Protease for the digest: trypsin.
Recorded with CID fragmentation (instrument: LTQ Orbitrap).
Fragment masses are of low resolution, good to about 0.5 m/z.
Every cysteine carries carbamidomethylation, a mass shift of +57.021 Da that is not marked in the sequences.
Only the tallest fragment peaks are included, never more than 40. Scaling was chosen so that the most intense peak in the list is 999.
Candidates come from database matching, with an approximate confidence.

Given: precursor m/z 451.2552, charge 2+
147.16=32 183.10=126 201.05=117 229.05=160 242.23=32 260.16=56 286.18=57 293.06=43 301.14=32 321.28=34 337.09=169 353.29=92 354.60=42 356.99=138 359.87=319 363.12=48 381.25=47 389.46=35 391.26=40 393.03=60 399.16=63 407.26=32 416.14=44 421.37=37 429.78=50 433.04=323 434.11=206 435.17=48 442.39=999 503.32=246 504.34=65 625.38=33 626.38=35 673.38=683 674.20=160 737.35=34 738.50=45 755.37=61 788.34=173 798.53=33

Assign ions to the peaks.
mz,ion
442.39,p-18^2
673.38,y6
503.32,y4
788.34,y7
337.09,y6^2
229.05,b2
674.20,y6 iso1
201.05,a2
504.34,y4 iso1
399.16,b4
755.37,b7
286.18,b3
260.16,y2
381.25,b4-18
737.35,b7-18
625.38,b6-17
147.16,y1
242.23,y2-18

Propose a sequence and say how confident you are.
1. LDGLNELK | 99%

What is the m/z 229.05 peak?
The peak at m/z 229.05 belongs to b2, i.e. the first 2 residues (LD), charge 1+.